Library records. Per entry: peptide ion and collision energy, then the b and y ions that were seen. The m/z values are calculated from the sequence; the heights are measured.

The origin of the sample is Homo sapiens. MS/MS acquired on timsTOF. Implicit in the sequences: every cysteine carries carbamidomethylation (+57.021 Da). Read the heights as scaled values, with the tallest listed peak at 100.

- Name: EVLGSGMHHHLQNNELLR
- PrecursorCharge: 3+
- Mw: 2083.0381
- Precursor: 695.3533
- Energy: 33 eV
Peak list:
399.224 / 40 = b4+, 401.287 / 34 = y3+, 443.741 / 64 = y7++, 568.812 / 38 = y9++, 637.342 / 47 = y10++
644.373 / 40 = y5+, 663.822 / 48 = b12++, 705.871 / 57 = y11++, 758.416 / 47 = y6+, 843.418 / 64 = y14++
871.929 / 73 = y15++, 886.474 / 36 = y7+, 928.471 / 100 = y16++, 1136.617 / 23 = y9+
$$$$

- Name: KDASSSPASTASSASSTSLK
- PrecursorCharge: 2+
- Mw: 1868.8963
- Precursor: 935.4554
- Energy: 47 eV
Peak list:
315.166 / 39 = b3+, 402.198 / 52 = b4+, 448.277 / 100 = y4+, 535.309 / 52 = y5+, 576.262 / 57 = b6+
622.341 / 52 = y6+, 693.378 / 77 = y7+, 831.384 / 74 = b9+, 938.479 / 68 = y10+, 1003.469 / 56 = b11+
1039.527 / 36 = y11+, 1294.649 / 41 = y14+
$$$$

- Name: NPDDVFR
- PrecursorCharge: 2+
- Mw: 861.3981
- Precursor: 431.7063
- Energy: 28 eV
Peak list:
322.187 / 43 = y2+, 421.256 / 40 = y3+, 536.283 / 89 = y4+, 651.310 / 100 = y5+, 748.362 / 16 = y6+
$$$$

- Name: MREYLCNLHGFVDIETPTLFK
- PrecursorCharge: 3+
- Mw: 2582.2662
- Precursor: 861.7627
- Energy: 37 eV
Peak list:
294.181 / 66 = y2+, 580.255 / 100 = b4+, 609.281 / 82 = b9++, 706.413 / 56 = y6+, 711.326 / 59 = b11++
818.374 / 77 = b13++, 835.456 / 27 = y7+, 945.975 / 71 = y16++, 948.540 / 49 = y8+, 967.412 / 48 = b7+
1002.517 / 39 = y17++, 1145.553 / 83 = b19++
$$$$

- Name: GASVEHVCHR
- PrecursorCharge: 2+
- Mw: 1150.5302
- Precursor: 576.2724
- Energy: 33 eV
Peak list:
472.209 / 57 = y3+, 571.277 / 25 = y4+, 581.268 / 55 = b6+, 680.336 / 22 = b7+, 708.336 / 100 = y5+
837.378 / 47 = y6+, 936.447 / 51 = y7+, 977.426 / 79 = b9+
$$$$

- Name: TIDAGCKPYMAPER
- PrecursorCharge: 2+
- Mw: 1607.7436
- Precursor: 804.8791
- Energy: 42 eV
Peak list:
330.166 / 100 = b3+, 401.203 / 31 = b4+, 401.214 / 41 = y3+, 458.225 / 30 = b5+, 472.251 / 45 = y4+
603.292 / 51 = y5+, 618.255 / 19 = b6+, 746.350 / 41 = b7+, 766.355 / 43 = y6+, 843.403 / 34 = b8+
863.408 / 91 = y7+, 991.503 / 13 = y8+, 1137.507 / 27 = b10+, 1151.534 / 5 = y9+, 1208.555 / 19 = y10+
1394.619 / 6 = y12+
$$$$

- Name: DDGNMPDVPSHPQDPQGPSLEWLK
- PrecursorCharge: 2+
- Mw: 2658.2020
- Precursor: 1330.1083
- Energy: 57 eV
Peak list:
402.126 / 50 = b4+, 575.319 / 38 = y4+, 872.488 / 27 = y7+, 929.509 / 100 = y8+, 1154.620 / 50 = y10+
1165.458 / 31 = b11+
$$$$

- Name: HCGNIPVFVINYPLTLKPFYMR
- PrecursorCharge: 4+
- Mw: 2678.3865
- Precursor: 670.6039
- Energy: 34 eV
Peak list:
582.245 / 100 = b5+, 713.344 / 22 = y5+, 714.889 / 66 = y11++, 778.366 / 84 = b7+, 954.523 / 62 = y7+
1024.503 / 98 = b9+, 1055.571 / 50 = y8+
$$$$

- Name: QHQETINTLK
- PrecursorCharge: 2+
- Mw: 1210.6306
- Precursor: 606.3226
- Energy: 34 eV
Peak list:
361.245 / 75 = y3+, 689.419 / 100 = y6+, 737.358 / 91 = b6+, 818.462 / 63 = y7+, 946.520 / 36 = y8+
1065.532 / 59 = b9+
$$$$

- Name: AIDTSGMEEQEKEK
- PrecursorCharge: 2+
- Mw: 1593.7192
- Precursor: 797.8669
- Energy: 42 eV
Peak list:
401.203 / 70 = b4+, 404.250 / 26 = y3+, 533.293 / 100 = y4+, 545.257 / 88 = b6+, 661.352 / 26 = y5+
790.394 / 52 = y6+, 919.437 / 28 = y7+, 1050.477 / 60 = y8+, 1107.499 / 53 = y9+, 1191.483 / 36 = b11+
1194.531 / 64 = y10+, 1295.578 / 72 = y11+, 1410.605 / 29 = y12+, 1448.621 / 40 = b13+
$$$$

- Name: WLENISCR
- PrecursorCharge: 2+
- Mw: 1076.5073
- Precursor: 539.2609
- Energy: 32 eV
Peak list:
300.171 / 24 = b2+, 335.150 / 19 = y2+, 422.182 / 43 = y3+, 429.213 / 27 = b3+, 535.266 / 7 = y4+
543.256 / 14 = b4+, 649.309 / 60 = y5+, 778.351 / 100 = y6+, 891.435 / 37 = y7+, 903.403 / 12 = b7+
$$$$